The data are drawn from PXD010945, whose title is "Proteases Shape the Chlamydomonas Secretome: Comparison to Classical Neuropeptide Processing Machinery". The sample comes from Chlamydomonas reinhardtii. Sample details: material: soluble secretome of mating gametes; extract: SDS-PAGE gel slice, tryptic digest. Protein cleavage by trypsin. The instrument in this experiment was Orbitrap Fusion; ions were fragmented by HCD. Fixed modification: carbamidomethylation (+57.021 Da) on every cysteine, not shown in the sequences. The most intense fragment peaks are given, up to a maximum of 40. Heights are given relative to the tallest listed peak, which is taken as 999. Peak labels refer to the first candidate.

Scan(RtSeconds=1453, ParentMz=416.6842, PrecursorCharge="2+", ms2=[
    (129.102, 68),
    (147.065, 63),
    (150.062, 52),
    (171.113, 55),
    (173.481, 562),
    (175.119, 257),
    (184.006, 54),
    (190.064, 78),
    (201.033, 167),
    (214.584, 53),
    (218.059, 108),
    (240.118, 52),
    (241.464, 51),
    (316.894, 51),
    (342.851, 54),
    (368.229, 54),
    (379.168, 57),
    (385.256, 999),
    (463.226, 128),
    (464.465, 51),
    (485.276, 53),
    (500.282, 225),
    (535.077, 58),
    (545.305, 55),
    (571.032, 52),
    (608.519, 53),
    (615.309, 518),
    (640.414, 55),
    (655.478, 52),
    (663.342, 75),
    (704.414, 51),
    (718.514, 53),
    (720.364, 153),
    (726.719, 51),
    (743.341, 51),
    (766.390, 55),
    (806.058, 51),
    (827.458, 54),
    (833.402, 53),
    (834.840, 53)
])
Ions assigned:
ion	m/z
y1	175.119
a2	190.064
b2	218.059
y3-NH3	368.229
y6-H2O^2+	379.168
y3	385.256
y4	500.282
y5	615.309
Putative IDs:
1. GCDDPIR (near certain)
PTMs: only the fixed ones
Theoretical neutral mass: 831.3545 Da
Precursor error: -0.8 ppm
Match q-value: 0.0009
Species: Chlamydomonas reinhardtii
Stretches of unproven order: G1-C2, P5-I6